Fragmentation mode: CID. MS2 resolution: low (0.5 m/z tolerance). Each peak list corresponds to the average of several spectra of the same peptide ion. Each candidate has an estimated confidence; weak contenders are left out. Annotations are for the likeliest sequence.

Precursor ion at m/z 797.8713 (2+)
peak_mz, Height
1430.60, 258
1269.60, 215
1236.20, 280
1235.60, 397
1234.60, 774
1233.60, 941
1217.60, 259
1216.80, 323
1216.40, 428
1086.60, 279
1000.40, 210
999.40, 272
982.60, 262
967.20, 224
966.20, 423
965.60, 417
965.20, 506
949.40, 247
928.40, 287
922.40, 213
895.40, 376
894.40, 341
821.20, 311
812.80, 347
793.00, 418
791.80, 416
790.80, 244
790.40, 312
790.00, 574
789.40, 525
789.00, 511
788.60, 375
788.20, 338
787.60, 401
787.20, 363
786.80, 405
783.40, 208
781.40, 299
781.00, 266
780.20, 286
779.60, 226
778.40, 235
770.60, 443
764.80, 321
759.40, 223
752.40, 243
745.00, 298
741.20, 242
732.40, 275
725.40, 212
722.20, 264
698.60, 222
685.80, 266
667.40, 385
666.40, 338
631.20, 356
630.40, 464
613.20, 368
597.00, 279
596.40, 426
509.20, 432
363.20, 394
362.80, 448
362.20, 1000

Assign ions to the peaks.
y3+ at 362.20, y4+ at 509.20, y5+ at 596.40, y6+ at 667.40, y7+ at 780.20, y8+ at 894.40, y9+ at 965.60, b6+ at 630.40, b9+ at 928.40, b10+ at 999.40, b11+ at 1086.60, b12+ at 1233.60, b6-NH3+ at 613.20, b10-NH3+ at 982.60, p-H2O++ at 789.00, b10+ iso1 at 1000.40, b12+ iso1 at 1234.60

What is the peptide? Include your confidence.
1. NNAC[Carbamidomethyl]GIANLASFPVM[Oxidation] (confidence 99%)

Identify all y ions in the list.
y3, y4, y5, y6, y7, y8 and y9.

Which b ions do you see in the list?
b6, b9, b10, b11 and b12.

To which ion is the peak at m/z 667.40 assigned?
m/z 667.40 is y6+: the last 6 residues (ASFPVM), charge 1+.